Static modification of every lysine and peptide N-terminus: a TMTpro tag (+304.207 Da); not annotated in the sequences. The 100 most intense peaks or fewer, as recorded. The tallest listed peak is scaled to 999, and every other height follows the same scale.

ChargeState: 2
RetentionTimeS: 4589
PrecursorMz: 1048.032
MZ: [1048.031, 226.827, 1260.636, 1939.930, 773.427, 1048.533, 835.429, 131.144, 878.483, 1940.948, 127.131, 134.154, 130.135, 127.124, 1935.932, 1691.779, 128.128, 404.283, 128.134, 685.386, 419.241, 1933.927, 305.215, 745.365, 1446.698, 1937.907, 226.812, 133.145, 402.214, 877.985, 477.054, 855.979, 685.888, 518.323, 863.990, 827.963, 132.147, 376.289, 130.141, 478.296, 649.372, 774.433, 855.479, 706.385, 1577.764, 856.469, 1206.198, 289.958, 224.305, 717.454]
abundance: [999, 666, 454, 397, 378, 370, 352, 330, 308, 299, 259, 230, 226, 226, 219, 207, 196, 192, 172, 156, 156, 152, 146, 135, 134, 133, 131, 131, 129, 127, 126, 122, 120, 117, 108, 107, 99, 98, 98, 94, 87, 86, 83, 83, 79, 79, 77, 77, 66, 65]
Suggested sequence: VNMGEPNFEPSAVPFR
Certainty: firm
Formula: C88[13C]7H144N22[15N]2O27S
Calculated mass: 2094.0529 Da
Intensity explained: 61%
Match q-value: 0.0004
Order not shown by the fragments: P6-E9, P10-A12, P14-R16
Fragment annotation:
127.124  reporter
127.131  reporter
128.128  reporter
128.134  reporter
130.135  reporter
130.141  reporter
131.144  reporter
132.147  reporter
133.145  reporter
134.154  reporter
305.215  cleaved tag
376.289  a1
402.214  y3-NH3
404.283  b1
419.241  y3
518.323  b2
649.372  b3
706.385  b4
773.427  y7
774.433  y7 isotope
835.429  b5
1048.031  parent++
1048.533  parent++ isotope
1260.636  y11
1446.698  y13
1577.764  b12
1691.779  y15

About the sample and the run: Protease for the digest: trypsin. Which instrument? Orbitrap Fusion Lumos.